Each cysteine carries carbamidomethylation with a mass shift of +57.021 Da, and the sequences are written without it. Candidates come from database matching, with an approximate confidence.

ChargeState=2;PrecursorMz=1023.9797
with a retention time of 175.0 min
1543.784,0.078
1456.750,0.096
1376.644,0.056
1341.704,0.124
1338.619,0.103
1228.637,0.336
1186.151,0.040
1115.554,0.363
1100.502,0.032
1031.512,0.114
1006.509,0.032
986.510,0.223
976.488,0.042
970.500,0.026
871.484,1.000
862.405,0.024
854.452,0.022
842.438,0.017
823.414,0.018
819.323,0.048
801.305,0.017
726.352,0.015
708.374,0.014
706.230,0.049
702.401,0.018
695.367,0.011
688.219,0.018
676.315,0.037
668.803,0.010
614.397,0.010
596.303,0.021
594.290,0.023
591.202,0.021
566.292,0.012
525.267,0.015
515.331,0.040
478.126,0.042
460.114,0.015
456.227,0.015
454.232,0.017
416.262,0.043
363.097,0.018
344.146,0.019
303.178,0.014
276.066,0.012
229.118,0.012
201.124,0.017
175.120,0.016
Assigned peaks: y1 (175.120); a2 (201.124); b2 (229.118); int(DC) (276.066); y2 (303.178); b3 (344.146); int(DCS) (363.097); y3 (416.262); int(PCVV) (456.227); int(DCSD) (478.126); y4 (515.331); y5 (614.397); b6-H2O (688.219); b6 (706.230); b7-H2O (801.305); b7 (819.323); y7-NH3 (854.452); y7 (871.484); y8 (986.510); y9 (1115.554); y10 (1228.637); y12 (1456.750); y13 (1543.784)
First choice: DIDCSDLLEDPCVVIQR
Confidence in the match: confident, 99%
Other possibilities: none found
Mods: only the fixed ones
Elemental formula: C84H139N23O32S2
Calculated monoisotopic mass: 2045.9398 Da
Precursor error: +2.5 ppm
Backbone bonds with an ion: 14 of 16
Protein: Fatty acyl-CoA desaturase, putative (BN1205_092570, A0A125YNX2)
Measured neutral mass: 2045.945 Da

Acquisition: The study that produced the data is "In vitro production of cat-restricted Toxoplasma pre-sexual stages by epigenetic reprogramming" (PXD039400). The study's record names Homo sapiens and Toxoplasma gondii RH. The sample: strain: RH AP2XII-1 mAID / AP2XI-2 mAID; material: infected human foreskin fibroblast cells; genotype: AP2XII-1 and AP2XI-2 conditional double knockdown (auxin-inducible degron); treatment: indole-3-acetic acid (AP2 depletion); time: 48 h; medium: DMEM with 10% fetal bovine serum. The digesting enzyme was trypsin. The mass spectrometer was Q Exactive HF.